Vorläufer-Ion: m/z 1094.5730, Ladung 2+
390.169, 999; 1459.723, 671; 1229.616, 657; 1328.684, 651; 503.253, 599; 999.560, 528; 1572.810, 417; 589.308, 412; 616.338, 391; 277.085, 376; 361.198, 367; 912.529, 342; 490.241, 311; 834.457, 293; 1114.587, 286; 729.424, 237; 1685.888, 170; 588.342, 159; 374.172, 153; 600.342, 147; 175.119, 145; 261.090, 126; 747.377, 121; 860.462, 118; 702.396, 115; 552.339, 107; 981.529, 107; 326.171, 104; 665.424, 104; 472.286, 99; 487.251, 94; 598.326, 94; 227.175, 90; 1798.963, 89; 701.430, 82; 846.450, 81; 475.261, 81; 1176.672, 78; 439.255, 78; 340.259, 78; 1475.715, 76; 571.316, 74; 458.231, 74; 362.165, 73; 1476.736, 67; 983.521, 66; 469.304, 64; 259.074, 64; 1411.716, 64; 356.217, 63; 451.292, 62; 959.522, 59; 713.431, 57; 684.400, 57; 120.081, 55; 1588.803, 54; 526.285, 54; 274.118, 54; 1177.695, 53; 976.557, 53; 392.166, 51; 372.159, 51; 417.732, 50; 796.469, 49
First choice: M[+15.9949]EILLLMVDDSPLIVEWR 0.99
Calculated mass: 2187.1319 Da
Bond coverage: 15 of 17
Neutral mass: 2187.131 Da
Assignments: 175.119 y1, 361.198 y2, 490.241 y3, 589.308 y4, 702.396 y5, 912.529 y7, 999.560 y8, 1114.587 y9, 1229.616 y10, 1328.684 y11, 1459.723 y12, 1572.810 y13, 1685.888 y14, 1798.963 y15, 277.085 b2, 390.169 b3, 503.253 b4, 616.338 b5, 729.424 b6, 860.462 b7, 959.522 b8, 259.074 b2-H2O, 326.171 b3-CH4SO, 372.159 b3-H2O, 439.255 b4-CH4SO, 552.339 b5-CH4SO, 598.326 b5-H2O, 665.424 b6-CH4SO, 475.261 a4, 588.342 a5, 701.430 a6, 227.175 internal IL, 340.259 internal ILL, 356.217 internal EIL, 469.304 internal EILL

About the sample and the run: The sample derives from Homo sapiens. Enzymatic digestion was performed using trypsin. Peptides were fragmented with HCD.